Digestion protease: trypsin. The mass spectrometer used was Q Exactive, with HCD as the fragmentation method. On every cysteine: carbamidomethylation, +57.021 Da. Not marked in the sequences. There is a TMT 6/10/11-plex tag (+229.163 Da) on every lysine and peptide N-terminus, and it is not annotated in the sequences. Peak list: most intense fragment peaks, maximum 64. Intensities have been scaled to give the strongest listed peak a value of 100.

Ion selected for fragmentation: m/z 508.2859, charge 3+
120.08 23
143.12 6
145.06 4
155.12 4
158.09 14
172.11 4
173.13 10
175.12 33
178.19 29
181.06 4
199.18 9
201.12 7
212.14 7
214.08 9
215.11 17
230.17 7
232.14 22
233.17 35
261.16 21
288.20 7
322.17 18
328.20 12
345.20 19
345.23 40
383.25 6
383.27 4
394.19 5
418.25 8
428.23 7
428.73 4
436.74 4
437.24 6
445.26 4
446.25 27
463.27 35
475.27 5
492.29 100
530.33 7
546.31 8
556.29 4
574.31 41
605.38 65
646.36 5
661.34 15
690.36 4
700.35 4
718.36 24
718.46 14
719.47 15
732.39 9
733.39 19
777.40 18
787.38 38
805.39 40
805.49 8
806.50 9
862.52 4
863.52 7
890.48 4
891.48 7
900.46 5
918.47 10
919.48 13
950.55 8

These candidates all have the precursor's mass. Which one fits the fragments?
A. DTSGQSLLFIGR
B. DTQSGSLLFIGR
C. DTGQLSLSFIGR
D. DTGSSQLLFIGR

Pick B, DTQSGSLLFIGR.

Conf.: 99%
Fragment annotation:
mz,ion
120.08,imm. F
145.06,int. SG
158.09,y1-NH3
173.13,int. SL-CO
175.12,y1
201.12,int. SL
215.11,y2-NH3
230.17,cleaved tag
232.14,y2
233.17,int. LF-CO
261.16,int. LF
328.20,y3-NH3
345.20,b1
345.23,y3
418.25,a2
428.23,b2-H2O
446.25,b2
475.27,y4-NH3
492.29,y4
546.31,a3
556.29,b3-H2O
574.31,b3
605.38,y5
661.34,b4
690.36,a5
700.35,b5-H2O
718.36,b5
718.46,y6
777.40,a6
787.38,b6-H2O
805.39,b6
805.49,y7
862.52,y8
890.48,a7
900.46,b7-H2O
918.47,b7